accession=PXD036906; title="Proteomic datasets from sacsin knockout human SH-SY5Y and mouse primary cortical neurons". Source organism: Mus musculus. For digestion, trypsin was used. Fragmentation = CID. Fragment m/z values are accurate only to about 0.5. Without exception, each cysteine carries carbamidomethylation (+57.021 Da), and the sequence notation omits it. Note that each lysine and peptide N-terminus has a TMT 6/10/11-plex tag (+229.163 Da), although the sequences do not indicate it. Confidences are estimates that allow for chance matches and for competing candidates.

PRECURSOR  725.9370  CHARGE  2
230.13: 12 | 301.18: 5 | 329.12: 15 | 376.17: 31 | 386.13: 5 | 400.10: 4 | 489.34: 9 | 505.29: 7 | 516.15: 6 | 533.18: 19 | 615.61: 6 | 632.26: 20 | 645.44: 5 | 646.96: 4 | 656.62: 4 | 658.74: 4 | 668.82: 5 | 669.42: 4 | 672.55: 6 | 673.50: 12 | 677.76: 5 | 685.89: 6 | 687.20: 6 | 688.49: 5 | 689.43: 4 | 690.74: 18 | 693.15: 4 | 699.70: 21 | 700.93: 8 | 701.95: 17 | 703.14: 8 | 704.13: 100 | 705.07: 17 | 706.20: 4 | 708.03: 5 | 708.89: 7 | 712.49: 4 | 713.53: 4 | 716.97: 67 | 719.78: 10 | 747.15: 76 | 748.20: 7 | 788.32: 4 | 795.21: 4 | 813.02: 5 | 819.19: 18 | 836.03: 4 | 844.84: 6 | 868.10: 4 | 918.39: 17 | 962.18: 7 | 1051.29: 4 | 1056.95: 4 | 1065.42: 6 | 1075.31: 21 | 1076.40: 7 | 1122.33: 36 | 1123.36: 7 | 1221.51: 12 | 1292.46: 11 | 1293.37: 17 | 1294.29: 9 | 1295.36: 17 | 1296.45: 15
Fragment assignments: y1+ 376.17 | y2+ 489.34 | y4+ 704.13 | y5+ 819.19 | y6+ 918.39 | y7+ 1065.42 | y8+ 1122.33 | b1+ 329.12 | b2+ 386.13 | b3+ 533.18 | b4+ 632.26 | b5+ 747.15 | b7+ 962.18 | b8+ 1075.31 | y4-NH3+ 687.20 | a1+ 301.18 | a3+ 505.29 | parent-H2O++ 716.97 | y4+ isotope 705.07 | b5+ isotope 748.20 | b8+ isotope 1076.40 | y8+ isotope 1123.36
Ranking:
* VGFVDNTIK | 99%
Mods: only the fixed ones
Monoisotopic mass: 1449.8597 Da
Precursor error: -0.2 ppm
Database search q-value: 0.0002
Protein match: Serine/threonine-protein kinase WNK2 (Wnk2, Q3UH66)
Residues: 1498-1506
Precursor neutral mass: 1449.859 Da
Stretches of unproven order: N6-T7